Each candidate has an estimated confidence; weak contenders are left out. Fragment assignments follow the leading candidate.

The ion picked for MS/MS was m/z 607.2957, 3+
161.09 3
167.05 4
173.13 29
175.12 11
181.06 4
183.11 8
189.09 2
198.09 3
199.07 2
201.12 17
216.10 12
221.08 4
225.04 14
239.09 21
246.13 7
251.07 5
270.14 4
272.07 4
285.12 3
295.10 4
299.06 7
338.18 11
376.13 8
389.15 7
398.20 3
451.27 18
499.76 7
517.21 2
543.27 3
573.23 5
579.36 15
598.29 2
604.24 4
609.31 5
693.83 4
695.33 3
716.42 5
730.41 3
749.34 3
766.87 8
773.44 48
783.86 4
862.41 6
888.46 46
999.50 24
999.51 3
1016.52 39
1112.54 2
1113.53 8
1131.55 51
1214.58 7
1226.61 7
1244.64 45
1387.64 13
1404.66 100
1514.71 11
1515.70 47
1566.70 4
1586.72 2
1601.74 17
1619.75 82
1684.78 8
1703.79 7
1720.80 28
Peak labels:
int TS-CO: 161.09
a2+: 173.13
y1+: 175.12
b2-H2O+: 183.11
int TS: 189.09
int SQ-H2O: 198.09
b2+: 201.12
int SQ: 216.10
b3-H2O+: 270.14
y2+: 338.18
int SQC[Carbamidomethyl]: 376.13
int C[Carbamidomethyl]LD: 389.15
b4-H2O+: 398.20
y3+: 451.27
int QC[Carbamidomethyl]LD: 517.21
y4+: 579.36
y11-H2O++: 693.83
y5+: 716.42
y12++: 766.87
y6+: 773.44
y7+: 888.46
y8-NH3+: 999.50
y8+: 1016.52
y9-H2O+: 1113.53
y9+: 1131.55
y10-H2O+: 1226.61
y10+: 1244.64
y11-NH3+: 1387.64
y11+: 1404.66
y12-H2O+: 1514.71
y12-NH3+: 1515.70
y13-H2O+: 1601.74
y13+: 1619.75
y14-NH3+: 1703.79
y14+: 1720.80
Top hit: VTSQC[Carbamidomethyl]LDQN[Deamidated]GHKLYR (prob. 99%)
Precursor mass error: -1.7 ppm
Backbone bonds with an ion: 14 of 14
Protein: Protein kinase C-binding protein NELL1 (NELL1, Q92832)
Observed mass: 1818.865 Da
Order not shown by the fragments: none

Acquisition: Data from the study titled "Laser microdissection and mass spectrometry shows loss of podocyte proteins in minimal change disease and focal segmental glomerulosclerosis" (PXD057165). The sample was taken from Homo sapiens. Digest: trypsin. Data acquired on Q Exactive.